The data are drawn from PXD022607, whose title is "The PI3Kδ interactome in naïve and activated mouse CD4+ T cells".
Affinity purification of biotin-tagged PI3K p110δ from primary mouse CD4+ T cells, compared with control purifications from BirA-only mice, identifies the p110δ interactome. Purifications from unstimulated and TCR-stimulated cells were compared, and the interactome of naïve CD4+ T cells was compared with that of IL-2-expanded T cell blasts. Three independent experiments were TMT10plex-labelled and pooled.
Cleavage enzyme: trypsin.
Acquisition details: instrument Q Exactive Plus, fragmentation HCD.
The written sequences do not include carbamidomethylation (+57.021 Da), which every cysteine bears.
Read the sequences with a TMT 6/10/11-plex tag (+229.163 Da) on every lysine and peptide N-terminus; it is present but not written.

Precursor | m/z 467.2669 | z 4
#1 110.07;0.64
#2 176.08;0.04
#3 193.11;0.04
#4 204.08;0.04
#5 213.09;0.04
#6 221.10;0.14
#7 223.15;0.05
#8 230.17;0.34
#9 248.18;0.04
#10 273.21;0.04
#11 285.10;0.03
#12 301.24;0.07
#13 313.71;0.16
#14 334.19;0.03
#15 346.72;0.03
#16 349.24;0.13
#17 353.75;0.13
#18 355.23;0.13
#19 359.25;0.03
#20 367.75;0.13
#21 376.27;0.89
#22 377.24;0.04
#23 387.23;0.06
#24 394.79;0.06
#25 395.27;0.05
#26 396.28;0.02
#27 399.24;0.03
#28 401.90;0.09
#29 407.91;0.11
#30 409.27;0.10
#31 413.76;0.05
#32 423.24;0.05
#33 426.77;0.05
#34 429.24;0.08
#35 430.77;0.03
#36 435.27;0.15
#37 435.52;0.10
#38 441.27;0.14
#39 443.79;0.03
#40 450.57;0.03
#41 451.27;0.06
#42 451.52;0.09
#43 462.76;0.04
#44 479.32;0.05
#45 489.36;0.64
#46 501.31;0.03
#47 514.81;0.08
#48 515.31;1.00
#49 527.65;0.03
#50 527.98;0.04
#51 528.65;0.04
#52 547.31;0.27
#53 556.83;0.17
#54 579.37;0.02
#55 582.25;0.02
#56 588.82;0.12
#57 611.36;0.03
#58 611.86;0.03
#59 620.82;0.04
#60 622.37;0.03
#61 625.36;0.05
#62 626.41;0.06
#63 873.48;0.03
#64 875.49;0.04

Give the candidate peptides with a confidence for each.
FKM[Oxidation]PDM[Oxidation]HIK
Reliability: very strong

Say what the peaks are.
mz,ion
376.27,y1
110.07,immonium H
489.36,y2
230.17,cleaved tag
547.31,b5++
313.71,y3++
441.27,b3++
355.23,y4-CH4SO++
349.24,a1
367.75,b2++
451.52,precursor-CH4SO++++ M+1
387.23,y4++
626.41,y3
451.27,precursor-CH4SO++++
377.24,b1
213.09,int PD
462.76,precursor-H2O++++
620.82,b6++
285.10,int M[Oxidation]H
359.25,y1-NH3

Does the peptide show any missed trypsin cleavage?
Yes, 1; the enzyme did not cut after K2.

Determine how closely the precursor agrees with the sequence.
The theoretical value, m/z 467.2701, yields a relative error of -6.8 ppm.